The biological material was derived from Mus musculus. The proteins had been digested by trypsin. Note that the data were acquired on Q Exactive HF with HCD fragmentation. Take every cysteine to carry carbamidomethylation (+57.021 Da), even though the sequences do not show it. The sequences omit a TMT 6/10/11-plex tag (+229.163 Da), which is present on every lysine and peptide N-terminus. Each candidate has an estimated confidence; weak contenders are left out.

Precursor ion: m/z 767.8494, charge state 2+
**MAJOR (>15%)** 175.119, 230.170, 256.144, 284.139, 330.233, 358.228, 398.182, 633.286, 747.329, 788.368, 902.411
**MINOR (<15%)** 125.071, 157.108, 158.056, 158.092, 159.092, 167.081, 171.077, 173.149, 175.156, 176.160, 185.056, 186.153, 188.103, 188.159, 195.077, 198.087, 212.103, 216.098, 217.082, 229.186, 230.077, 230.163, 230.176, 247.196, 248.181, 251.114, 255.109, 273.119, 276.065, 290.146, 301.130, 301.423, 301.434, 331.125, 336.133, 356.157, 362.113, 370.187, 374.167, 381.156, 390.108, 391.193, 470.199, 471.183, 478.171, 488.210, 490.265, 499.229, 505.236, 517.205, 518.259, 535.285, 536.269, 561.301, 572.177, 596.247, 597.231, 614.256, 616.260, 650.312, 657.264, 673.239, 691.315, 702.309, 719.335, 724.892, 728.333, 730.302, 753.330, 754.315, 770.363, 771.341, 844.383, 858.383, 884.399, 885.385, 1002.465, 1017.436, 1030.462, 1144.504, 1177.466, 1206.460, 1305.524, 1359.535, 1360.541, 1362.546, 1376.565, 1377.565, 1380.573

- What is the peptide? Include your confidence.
  QCDNPWNTDR 99%

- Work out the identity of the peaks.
  157.108 is y1-H2O | 158.092 is y1-NH3 | 159.092 is imm W | 175.119 is y1 | 188.103 is NT-CO internal | 198.087 is NT-H2O internal | 212.103 is NP internal | 216.098 is NT internal | 217.082 is TD internal | 230.077 is DN internal | 230.170 is whole tag | 256.144 is PW-CO internal | 273.119 is y2-NH3 | 276.065 is CD internal | 284.139 is PW internal | 290.146 is y2 | 301.130 is WN internal | 330.233 is a1 | 331.125 is NTD internal | 358.228 is b1 | 374.167 is y3-NH3 | 390.108 is CDN internal | 391.193 is y3 | 398.182 is NPW internal | 488.210 is y4-NH3 | 490.265 is a2 | 499.229 is PWNT internal | 505.236 is y4 | 517.205 is WNTD internal | 518.259 is b2 | 614.256 is PWNTD internal | 616.260 is b3-NH3 | 633.286 is b3 | 691.315 is y5 | 719.335 is a4 | 730.302 is b4-NH3 | 747.329 is b4 | 770.363 is y6-H2O | 771.341 is y6-NH3 | 788.368 is y6 | 844.383 is b5 | 884.399 is y7-H2O | 885.385 is y7-NH3 | 902.411 is y7 | 1002.465 is a6 | 1017.436 is y8 | 1030.462 is b6 | 1144.504 is b7 | 1177.466 is y9

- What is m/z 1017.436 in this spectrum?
  Ion y8 is the peak at m/z 1017.436: the last 8 residues (DNPWNTDR), charge 1+.

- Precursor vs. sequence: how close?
  Compared with the calculated m/z (767.8489), the error amounts to +0.6 ppm.

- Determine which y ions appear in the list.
  y1, y2, y3, y4, y5, y6, y7, y8 and y9.

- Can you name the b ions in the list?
  b1, b2, b3, b4, b5, b6 and b7.